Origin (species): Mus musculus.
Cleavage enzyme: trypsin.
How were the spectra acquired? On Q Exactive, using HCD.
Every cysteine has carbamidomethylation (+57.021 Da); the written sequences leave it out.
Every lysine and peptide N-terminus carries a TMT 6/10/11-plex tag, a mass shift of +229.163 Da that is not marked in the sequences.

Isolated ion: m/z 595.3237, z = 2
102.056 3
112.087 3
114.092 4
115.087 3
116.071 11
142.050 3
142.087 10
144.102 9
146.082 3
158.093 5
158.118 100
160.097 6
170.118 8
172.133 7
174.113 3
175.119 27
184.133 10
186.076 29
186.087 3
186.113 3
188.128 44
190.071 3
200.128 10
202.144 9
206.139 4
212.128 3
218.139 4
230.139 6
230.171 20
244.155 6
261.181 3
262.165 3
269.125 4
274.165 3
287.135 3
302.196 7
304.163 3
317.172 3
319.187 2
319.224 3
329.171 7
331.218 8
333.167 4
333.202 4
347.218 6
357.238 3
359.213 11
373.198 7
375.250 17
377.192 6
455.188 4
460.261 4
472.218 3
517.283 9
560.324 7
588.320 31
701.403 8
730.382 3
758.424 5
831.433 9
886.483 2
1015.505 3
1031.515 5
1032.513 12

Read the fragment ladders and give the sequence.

For the precursor at m/z 595.3237 in charge state 2+, the neutral mass is 1188.633 Da.

y ladder as read from the C-terminus, with water plus a proton (19.018) as the base:
y1 175.119: +156.101 = R
y2 304.163: +129.044 = E
y? 730.382: +426.219 = a gap, left open
y? 831.433: +101.051 = T
Step from the last y ion to MH+: 358.21 = E with the terminal +229.16

b series | from N-terminus | start H+ (1.007):
b1 359.213: +358.206 = E with the terminal +229.16
b2 460.261: +101.048 = T
b3 517.283: +57.022 = G
b4 588.320: +71.037 = A
b5 701.403: +113.083 = L/I
b6 758.424: +57.021 = G
b7 886.483: +128.059 = Q
Step from the last b ion to MH+ less water: 285.15 = possibly E + R, or V + W (order not shown)

The peptide that matches is ETGAIGQER, with a calculated mass of 1188.630 Da. Caveat: nothing in these steps tells L from I.

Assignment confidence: near certain, 99%
Fragment annotation:
175.12 → y1+ +R
304.16 → y2+ +E
730.38 → y7+
831.43 → y8+ +T
359.21 → b1+ +E
460.26 → b2+ +T
517.28 → b3+ +G
588.32 → b4+ +A
701.40 → b5+ +I
758.42 → b6+ +G
886.48 → b7+ +Q
158.09 → y1-NH3+
287.14 → y2-NH3+
472.22 → y4-NH3+
331.22 → a1+
560.32 → a4+
102.06 → Imm-E
112.09 → Imm-R-NH3
230.17 → intact tag